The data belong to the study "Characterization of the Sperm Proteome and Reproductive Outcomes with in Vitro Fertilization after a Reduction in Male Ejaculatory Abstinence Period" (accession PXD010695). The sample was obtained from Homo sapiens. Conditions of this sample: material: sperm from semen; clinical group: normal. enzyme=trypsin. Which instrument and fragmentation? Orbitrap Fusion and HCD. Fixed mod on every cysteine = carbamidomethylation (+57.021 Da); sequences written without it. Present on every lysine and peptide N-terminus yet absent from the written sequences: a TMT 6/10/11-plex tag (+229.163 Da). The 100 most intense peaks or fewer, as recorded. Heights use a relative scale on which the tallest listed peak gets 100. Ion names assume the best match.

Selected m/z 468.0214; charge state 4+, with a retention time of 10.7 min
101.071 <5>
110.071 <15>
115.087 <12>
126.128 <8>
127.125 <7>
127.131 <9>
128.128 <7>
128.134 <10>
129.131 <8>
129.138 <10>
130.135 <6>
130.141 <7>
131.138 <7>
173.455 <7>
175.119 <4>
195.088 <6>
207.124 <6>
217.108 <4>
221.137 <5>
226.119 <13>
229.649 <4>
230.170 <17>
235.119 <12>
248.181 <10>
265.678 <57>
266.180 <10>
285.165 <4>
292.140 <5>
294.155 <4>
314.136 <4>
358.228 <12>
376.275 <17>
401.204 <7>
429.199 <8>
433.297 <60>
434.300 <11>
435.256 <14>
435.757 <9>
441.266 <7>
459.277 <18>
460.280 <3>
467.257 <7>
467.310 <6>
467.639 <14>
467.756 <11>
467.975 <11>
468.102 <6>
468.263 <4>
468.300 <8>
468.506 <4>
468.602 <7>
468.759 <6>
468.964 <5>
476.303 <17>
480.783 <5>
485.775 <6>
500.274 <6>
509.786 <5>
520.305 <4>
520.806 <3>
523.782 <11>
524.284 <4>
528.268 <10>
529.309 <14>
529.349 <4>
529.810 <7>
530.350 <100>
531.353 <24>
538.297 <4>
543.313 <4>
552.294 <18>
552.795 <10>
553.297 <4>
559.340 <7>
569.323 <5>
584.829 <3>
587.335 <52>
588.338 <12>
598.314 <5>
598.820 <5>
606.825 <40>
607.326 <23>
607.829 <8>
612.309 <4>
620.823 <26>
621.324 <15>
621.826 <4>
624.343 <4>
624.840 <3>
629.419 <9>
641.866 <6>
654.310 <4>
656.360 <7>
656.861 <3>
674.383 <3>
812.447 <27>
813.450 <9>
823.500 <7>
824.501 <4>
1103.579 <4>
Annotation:
376.28 → y1
433.30 → y2
530.35 → y3
265.68 → y3²⁺
629.42 → y4
823.50 → y6
480.78 → y7²⁺
529.31 → y8²⁺
641.87 → y10²⁺
358.23 → b1
459.28 → b2
587.34 → b3
812.45 → b5
523.78 → b7²⁺
1103.58 → b8
552.29 → b8²⁺
620.82 → b9²⁺
584.83 → y9-NH3²⁺
441.27 → b2-H2O
569.32 → b3-H2O
612.31 → b9-NH3²⁺
559.34 → a3
195.09 → internal HG
207.12 → internal PH-CO
226.12 → internal QP
235.12 → internal PH
292.14 → internal PHG
294.16 → internal GHV
429.20 → internal PHGH
528.27 → internal PHGHV
654.31 → internal PQPHGH
101.07 → Imm-Q
110.07 → Imm-H
230.17 → whole tag
126.13 → tag reporter
127.13 → tag reporter
127.13 → tag reporter
128.13 → tag reporter
128.13 → tag reporter
129.13 → tag reporter
129.14 → tag reporter
130.14 → tag reporter
130.14 → tag reporter
131.14 → tag reporter
266.18 → y3²⁺+i
434.30 → y2+i
460.28 → b2+i
524.28 → b7²⁺+i
529.81 → y8²⁺+i
531.35 → y3+i
552.80 → b8²⁺+i
553.30 → b8²⁺+2i
588.34 → b3+i
621.32 → b9²⁺+i
621.83 → b9²⁺+2i
813.45 → b5+i
824.50 → y6+i
Possible identities:
1) QTQPQPHGHVPGK (good, 90%)
Calculated mass: 1868.0423 Da; Cleavages seen: 11 of 12; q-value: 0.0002; Protein match: IQ domain-containing protein N (IQCN, Q9H0B3); Residues: 803-815; Species: Homo sapiens; Order not shown by the fragments: P4-Q5